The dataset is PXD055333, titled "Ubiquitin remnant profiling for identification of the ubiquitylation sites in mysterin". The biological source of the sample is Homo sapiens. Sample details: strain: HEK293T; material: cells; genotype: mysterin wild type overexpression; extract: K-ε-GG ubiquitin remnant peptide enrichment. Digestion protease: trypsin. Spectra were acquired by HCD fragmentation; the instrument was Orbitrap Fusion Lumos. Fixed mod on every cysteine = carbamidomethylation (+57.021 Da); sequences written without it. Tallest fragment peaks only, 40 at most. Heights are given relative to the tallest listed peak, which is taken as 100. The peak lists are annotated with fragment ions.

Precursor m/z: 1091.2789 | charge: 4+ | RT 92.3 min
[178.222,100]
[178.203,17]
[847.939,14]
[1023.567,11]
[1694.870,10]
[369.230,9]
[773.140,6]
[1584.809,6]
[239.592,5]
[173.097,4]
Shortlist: unidentified
Measured neutral mass: 4361.086 Da